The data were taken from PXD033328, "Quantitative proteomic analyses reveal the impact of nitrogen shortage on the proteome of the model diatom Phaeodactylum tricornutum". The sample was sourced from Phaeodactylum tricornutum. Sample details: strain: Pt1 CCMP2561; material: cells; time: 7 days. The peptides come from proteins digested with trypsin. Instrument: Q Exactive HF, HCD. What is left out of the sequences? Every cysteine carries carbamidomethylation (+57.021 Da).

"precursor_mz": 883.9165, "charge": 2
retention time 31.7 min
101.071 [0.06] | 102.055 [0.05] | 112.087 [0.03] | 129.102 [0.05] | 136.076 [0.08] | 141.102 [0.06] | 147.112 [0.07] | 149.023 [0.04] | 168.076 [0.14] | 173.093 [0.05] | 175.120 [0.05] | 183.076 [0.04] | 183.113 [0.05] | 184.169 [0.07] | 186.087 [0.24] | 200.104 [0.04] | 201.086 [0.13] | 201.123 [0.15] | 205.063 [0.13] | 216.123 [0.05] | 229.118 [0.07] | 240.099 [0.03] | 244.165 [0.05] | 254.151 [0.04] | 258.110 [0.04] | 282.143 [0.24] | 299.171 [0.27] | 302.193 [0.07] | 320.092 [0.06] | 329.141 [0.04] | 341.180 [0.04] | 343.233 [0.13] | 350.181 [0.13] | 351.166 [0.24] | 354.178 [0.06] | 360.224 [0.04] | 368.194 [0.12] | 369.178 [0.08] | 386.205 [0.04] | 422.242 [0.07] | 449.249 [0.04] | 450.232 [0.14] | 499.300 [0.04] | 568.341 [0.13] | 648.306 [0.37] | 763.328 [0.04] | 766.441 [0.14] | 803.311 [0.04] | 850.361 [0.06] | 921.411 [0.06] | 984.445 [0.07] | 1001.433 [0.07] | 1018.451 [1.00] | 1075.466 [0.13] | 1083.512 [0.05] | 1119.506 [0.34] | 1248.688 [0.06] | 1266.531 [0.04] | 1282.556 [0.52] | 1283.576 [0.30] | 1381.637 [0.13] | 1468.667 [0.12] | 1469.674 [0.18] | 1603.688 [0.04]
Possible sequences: {"QGLSVYTPASDSNTGNR": "99%"}
Modifications: none
Monoisotopic mass: 1765.8231 Da
Precursor error: -2.6 ppm
Intensity explained: 59%
Taxon: Phaeodactylum tricornutum
Measured neutral mass: 1765.818 Da
Residues the ladder does not order: Q1-G2, S12-N16
Fragment matches:
- 101.071: a1
- 112.087: immonium R-NH3
- 136.076: immonium Y
- 168.076: b2-H2O
- 175.120: y1
- 183.113: internal-LS-H2O
- 186.087: b2
- 201.123: internal-LS
- 282.143: b3-NH3
- 299.171: b3
- 368.194: b4-H2O
- 369.178: b4-NH3
- 386.205: b4
- 648.306: y6
- 763.328: y7
- 850.361: y8
- 921.411: y9
- 1001.433: y10-NH3
- 1018.451: y10
- 1119.506: y11
- 1282.556: y12
- 1381.637: y13
- 1468.667: y14
- 1469.674: y14 13C